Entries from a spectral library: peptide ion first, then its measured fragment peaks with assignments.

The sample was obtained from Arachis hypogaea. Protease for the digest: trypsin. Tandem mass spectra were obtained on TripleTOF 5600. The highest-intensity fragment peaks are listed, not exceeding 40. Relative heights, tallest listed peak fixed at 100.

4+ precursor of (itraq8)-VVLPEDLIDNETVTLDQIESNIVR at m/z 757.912
1. peak 616.423 / 100 b3
2. peak 717.386 / 84 y6
3. peak 503.350 / 81 b2
4. peak 404.279 / 69 b1
5. peak 957.553 / 55 b6
6. peak 1073.560 / 40 y9
7. peak 342.128 / 40 PED internal
8. peak 616.450 / 35
9. peak 830.491 / 28
10. peak 676.374 / 24
11. peak 830.463 / 24 y7
12. peak 588.331 / 23
13. peak 958.521 / 21 y8
14. peak 244.095 / 19
15. peak 175.119 / 19 y1
16. peak 717.413 / 18
17. peak 1070.608 / 18
18. peak 563.293 / 18
19. peak 455.211 / 17 LPED internal
20. peak 1073.534 / 17
21. peak 1287.647 / 16
22. peak 187.145 / 16
23. peak 201.126 / 15
24. peak 940.531 / 14 y8-H2O
25. peak 1070.648 / 14 b7
26. peak 219.192 / 14
27. peak 588.357 / 14 y5
28. peak 201.181 / 14
29. peak 425.137 / 13
30. peak 451.334 / 13
31. peak 958.586 / 12
32. peak 957.597 / 12
33. peak 1187.649 / 12
34. peak 501.307 / 12 y4
35. peak 229.119 / 12 DL internal
36. peak 136.080 / 11
37. peak 957.531 / 11
38. peak 274.186 / 11 y2
39. peak 305.211 / 11 intact tag
40. peak 376.284 / 11 a1
Reliability: 0.99

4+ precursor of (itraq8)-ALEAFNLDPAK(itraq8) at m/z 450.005
1. peak 376.257 / 100 b1
2. peak 376.237 / 73
3. peak 618.372 / 70 b3
4. peak 219.192 / 69
5. peak 489.326 / 61 b2
6. peak 619.407 / 57 y3
7. peak 522.363 / 50 y2
8. peak 201.184 / 50
9. peak 513.297 / 43
10. peak 1120.511 / 41
11. peak 215.130 / 39
12. peak 141.100 / 34
13. peak 305.208 / 34
14. peak 689.412 / 34 b4
15. peak 159.094 / 31
16. peak 676.373 / 29
17. peak 456.222 / 26
18. peak 145.109 / 23
19. peak 262.119 / 23
20. peak 418.300 / 23
21. peak 330.172 / 23
22. peak 153.112 / 23
23. peak 420.202 / 23
24. peak 304.228 / 21
25. peak 203.191 / 19
26. peak 513.323 / 19
27. peak 991.467 / 19
28. peak 130.069 / 19
29. peak 145.099 / 19
30. peak 219.113 / 19
31. peak 590.377 / 17 a3
32. peak 430.222 / 16
33. peak 862.434 / 16
34. peak 703.422 / 15
35. peak 404.280 / 15
36. peak 383.177 / 15
37. peak 862.451 / 15
38. peak 564.399 / 11
39. peak 836.456 / 11
40. peak 517.355 / 11
Reliability: 0.98

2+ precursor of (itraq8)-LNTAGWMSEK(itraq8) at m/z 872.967
1. peak 1743.844 / 100
2. peak 201.187 / 88
3. peak 219.194 / 67
4. peak 418.289 / 60 b1
5. peak 145.104 / 58
6. peak 451.314 / 55 y1
7. peak 1440.737 / 55
8. peak 761.450 / 47 b5
9. peak 203.184 / 46
10. peak 863.966 / 45 parent-H2O²⁺
11. peak 418.308 / 41
12. peak 633.381 / 39 b3
13. peak 1440.779 / 39
14. peak 532.347 / 37 b2
15. peak 305.221 / 37
16. peak 141.098 / 37
17. peak 451.298 / 37
18. peak 1438.698 / 37
19. peak 704.423 / 36 b4
20. peak 947.514 / 35 b6
21. peak 1440.705 / 35
22. peak 221.195 / 32
23. peak 1440.681 / 32
24. peak 201.173 / 32
25. peak 147.108 / 32
26. peak 667.386 / 30 y3
27. peak 163.106 / 30
28. peak 798.420 / 30 y4
29. peak 1078.531 / 28
30. peak 766.389 / 28
31. peak 191.114 / 28
32. peak 863.479 / 28
33. peak 1165.587 / 27 b8
34. peak 605.398 / 26 a3
35. peak 532.318 / 26
36. peak 143.101 / 25
37. peak 1699.961 / 25
38. peak 205.192 / 25
39. peak 919.526 / 24 a6
40. peak 161.113 / 24
Reliability: 0.99